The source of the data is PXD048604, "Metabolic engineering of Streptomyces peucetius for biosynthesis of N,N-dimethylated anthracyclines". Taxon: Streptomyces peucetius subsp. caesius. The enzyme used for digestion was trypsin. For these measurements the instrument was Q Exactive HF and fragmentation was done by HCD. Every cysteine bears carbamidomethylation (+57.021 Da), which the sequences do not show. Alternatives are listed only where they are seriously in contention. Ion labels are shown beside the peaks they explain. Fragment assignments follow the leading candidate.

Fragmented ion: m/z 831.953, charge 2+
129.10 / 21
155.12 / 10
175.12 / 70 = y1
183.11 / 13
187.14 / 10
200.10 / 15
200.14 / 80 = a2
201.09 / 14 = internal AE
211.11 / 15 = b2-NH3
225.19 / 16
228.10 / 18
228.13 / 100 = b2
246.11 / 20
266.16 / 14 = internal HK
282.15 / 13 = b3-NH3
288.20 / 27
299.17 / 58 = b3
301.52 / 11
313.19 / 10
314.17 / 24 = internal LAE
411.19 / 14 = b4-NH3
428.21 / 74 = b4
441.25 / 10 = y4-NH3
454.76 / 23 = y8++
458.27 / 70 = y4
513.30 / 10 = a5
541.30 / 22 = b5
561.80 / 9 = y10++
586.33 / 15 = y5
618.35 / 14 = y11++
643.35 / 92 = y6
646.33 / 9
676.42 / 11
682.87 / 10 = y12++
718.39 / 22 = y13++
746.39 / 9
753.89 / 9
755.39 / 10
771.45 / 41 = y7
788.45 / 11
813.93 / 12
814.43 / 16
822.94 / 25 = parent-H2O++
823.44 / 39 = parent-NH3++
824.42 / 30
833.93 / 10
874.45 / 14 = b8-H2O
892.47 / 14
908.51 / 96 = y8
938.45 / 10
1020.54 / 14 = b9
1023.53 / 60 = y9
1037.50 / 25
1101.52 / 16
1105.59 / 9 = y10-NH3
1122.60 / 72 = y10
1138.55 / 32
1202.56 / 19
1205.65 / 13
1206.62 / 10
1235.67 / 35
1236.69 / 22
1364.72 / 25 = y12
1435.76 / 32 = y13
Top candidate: NLAEIVDHKGQPSVR [firm]
Modified residues: none
Chemical formula: C71H119N23O23
Calculated monoisotopic mass: 1661.8849 Da
Cleavages seen: 11 of 14
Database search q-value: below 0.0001
Species: Streptomyces peucetius
Precursor neutral mass: 1661.891 Da
Residues whose order the peaks leave open: N1-L2, P12-V14